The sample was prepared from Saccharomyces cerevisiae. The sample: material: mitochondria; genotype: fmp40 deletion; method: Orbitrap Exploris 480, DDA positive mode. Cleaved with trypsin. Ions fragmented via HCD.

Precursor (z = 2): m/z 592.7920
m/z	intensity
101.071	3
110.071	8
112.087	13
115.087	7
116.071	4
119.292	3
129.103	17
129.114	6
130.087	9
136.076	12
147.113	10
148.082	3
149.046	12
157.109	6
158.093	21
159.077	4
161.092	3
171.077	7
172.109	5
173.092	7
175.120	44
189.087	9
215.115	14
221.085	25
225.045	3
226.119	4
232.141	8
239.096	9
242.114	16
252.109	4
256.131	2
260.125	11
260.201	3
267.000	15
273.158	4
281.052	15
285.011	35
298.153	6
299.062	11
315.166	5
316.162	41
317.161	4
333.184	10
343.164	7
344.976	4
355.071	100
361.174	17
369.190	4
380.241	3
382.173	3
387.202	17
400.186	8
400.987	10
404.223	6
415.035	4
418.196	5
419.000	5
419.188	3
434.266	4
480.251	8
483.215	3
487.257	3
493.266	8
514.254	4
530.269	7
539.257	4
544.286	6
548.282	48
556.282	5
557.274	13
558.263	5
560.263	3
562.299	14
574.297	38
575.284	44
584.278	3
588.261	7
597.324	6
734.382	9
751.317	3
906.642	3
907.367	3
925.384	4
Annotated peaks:
| m/z | ion |
|---|---|
| 101.071 | imm. Q |
| 110.071 | imm. H |
| 129.103 | y(1)-H2O |
| 130.087 | y(1)-NH3 |
| 136.076 | imm. Y |
| 147.113 | y(1) |
| 260.201 | y(2) |
| 434.266 | y(4) |
| 480.251 | y(8)++ |
| 560.263 | a(5) |
| 584.278 | prec-NH3++ |
| 588.261 | b(5) |
| 597.324 | y(5) |
| 734.382 | y(6) |
| 751.317 | b(6) |
| 907.367 | b(8)-H2O |
| 925.384 | b(8) |
Proposed peptide: (-17.03)-QNPQHYSSLK
Conf.: 0.90
Could also be: none close
PTMs: cyclisation to pyroglutamate on the N-terminus
Calculated monoisotopic mass: 1183.5622 Da
Mass error: +6.1 ppm
Matched intensity: 12%
Backbone bonds with an ion: 6 of 9
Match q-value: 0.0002
Protein match: Phosphatidate cytidylyltransferase, mitochondrial (TAM41, P53230)
Location: 168-177
Species: Saccharomyces cerevisiae
Precursor neutral mass: 1183.569 Da